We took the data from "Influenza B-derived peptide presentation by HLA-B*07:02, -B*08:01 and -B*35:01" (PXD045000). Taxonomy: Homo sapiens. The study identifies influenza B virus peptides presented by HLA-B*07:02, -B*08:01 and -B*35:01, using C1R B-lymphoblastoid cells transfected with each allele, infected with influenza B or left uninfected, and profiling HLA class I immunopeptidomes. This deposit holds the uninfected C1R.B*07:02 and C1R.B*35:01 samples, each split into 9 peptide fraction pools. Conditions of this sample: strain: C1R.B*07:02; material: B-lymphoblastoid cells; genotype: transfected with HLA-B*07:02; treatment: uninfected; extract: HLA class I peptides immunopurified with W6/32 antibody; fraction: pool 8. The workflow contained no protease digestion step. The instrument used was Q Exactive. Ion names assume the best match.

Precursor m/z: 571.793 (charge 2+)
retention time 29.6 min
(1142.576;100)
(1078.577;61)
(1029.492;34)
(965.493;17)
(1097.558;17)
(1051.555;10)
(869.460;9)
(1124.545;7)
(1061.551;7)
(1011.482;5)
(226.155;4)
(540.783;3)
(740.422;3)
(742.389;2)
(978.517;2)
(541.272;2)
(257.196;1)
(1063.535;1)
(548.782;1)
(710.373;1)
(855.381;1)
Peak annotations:
1142.576 precursor
1011.482 b_8
742.389 y_6
978.517 y_8-NH3
855.381 b_7
ID: M[Oxidation]PRFYGSRL (probable)
Modifications: oxidation on M1 | Formula: C51H79N15O13S | Monoisotopic mass: 1141.5702 Da | Bonds covered: 3 of 8 | Source protein: Bridging integrator 3 (BIN3, Q9NQY0) | Taxon: Homo sapiens | Observed mass: 1141.571 Da